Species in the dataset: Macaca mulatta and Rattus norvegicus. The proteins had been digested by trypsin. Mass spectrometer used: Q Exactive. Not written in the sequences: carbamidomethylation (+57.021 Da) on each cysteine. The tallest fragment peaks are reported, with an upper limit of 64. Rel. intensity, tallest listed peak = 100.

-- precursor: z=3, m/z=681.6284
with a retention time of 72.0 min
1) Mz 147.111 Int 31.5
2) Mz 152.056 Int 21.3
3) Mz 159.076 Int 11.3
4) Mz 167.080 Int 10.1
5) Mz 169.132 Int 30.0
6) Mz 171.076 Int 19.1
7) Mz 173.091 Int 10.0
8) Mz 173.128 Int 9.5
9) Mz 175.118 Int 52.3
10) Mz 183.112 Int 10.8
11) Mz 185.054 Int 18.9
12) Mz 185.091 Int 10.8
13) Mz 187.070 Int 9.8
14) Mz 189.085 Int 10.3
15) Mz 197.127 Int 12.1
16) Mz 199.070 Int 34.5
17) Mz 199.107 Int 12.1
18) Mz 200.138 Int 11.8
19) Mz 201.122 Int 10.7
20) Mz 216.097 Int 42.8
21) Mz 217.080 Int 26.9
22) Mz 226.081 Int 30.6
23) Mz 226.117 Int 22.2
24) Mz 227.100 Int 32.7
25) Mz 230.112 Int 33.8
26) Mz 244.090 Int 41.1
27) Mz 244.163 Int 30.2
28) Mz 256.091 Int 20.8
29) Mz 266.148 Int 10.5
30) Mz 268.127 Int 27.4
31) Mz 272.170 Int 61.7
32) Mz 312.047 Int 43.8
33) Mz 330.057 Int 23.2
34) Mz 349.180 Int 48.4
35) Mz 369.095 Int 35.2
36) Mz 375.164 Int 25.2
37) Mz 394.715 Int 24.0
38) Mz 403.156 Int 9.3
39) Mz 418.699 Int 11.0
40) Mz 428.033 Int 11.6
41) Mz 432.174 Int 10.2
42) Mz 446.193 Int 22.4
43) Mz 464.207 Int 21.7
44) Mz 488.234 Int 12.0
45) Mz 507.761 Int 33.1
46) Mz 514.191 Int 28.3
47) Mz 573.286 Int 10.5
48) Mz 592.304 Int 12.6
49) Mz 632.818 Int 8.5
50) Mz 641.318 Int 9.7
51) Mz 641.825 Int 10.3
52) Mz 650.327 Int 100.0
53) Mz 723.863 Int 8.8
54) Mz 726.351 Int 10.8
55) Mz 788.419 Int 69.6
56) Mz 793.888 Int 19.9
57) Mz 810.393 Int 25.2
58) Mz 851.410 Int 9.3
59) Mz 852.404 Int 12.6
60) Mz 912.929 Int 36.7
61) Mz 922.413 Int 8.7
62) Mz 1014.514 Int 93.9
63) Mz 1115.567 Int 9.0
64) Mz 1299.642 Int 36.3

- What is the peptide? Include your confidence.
  1. NEDAS(ph)FPSTPEPVKDSSR [99%]

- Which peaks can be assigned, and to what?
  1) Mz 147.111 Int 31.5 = none
2) Mz 152.056 Int 21.3 = none
3) Mz 159.076 Int 11.3 = int DA-28
4) Mz 167.080 Int 10.1 = int PS-18
5) Mz 169.132 Int 30.0 = int PV-28
6) Mz 171.076 Int 19.1 = int ST-18
7) Mz 173.091 Int 10.0 = none
8) Mz 173.128 Int 9.5 = none
9) Mz 175.118 Int 52.3 = y1
10) Mz 183.112 Int 10.8 = none
11) Mz 185.054 Int 18.9 = none
12) Mz 185.091 Int 10.8 = int PS
13) Mz 187.070 Int 9.8 = int DA
14) Mz 189.085 Int 10.3 = int ST
15) Mz 197.127 Int 12.1 = int PV
16) Mz 199.070 Int 34.5 = none
17) Mz 199.107 Int 12.1 = int TP
18) Mz 200.138 Int 11.8 = none
19) Mz 201.122 Int 10.7 = none
20) Mz 216.097 Int 42.8 = a2
21) Mz 217.080 Int 26.9 = none
22) Mz 226.081 Int 30.6 = b2-18
23) Mz 226.117 Int 22.2 = none
24) Mz 227.100 Int 32.7 = int PE
25) Mz 230.112 Int 33.8 = none
26) Mz 244.090 Int 41.1 = b2
27) Mz 244.163 Int 30.2 = none
28) Mz 256.091 Int 20.8 = none
29) Mz 266.148 Int 10.5 = none
30) Mz 268.127 Int 27.4 = none
31) Mz 272.170 Int 61.7 = none
32) Mz 312.047 Int 43.8 = none
33) Mz 330.057 Int 23.2 = none
34) Mz 349.180 Int 48.4 = y3
35) Mz 369.095 Int 35.2 = none
36) Mz 375.164 Int 25.2 = none
37) Mz 394.715 Int 24.0 = y7^2
38) Mz 403.156 Int 9.3 = none
39) Mz 418.699 Int 11.0 = none
40) Mz 428.033 Int 11.6 = none
41) Mz 432.174 Int 10.2 = none
42) Mz 446.193 Int 22.4 = y4-18
43) Mz 464.207 Int 21.7 = y4
44) Mz 488.234 Int 12.0 = none
45) Mz 507.761 Int 33.1 = y9^2
46) Mz 514.191 Int 28.3 = none
47) Mz 573.286 Int 10.5 = none
48) Mz 592.304 Int 12.6 = y5
49) Mz 632.818 Int 8.5 = none
50) Mz 641.318 Int 9.7 = y12-18^2
51) Mz 641.825 Int 10.3 = y12-17^2
52) Mz 650.327 Int 100.0 = y12^2
53) Mz 723.863 Int 8.8 = y13^2
54) Mz 726.351 Int 10.8 = none
55) Mz 788.419 Int 69.6 = y7
56) Mz 793.888 Int 19.9 = y15-98^2
57) Mz 810.393 Int 25.2 = none
58) Mz 851.410 Int 9.3 = y16-98^2
59) Mz 852.404 Int 12.6 = none
60) Mz 912.929 Int 36.7 = none
61) Mz 922.413 Int 8.7 = none
62) Mz 1014.514 Int 93.9 = y9
63) Mz 1115.567 Int 9.0 = y10
64) Mz 1299.642 Int 36.3 = y12

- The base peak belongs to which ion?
  m/z 650.327, ion y12^2, the last 12 residues (PSTPEPVKDSSR), charge 2+.

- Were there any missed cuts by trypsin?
  1 (after K14).

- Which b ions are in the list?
  b2.

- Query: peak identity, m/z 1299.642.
  m/z 1299.642 = y12; the last 12 residues (PSTPEPVKDSSR), charge 1+.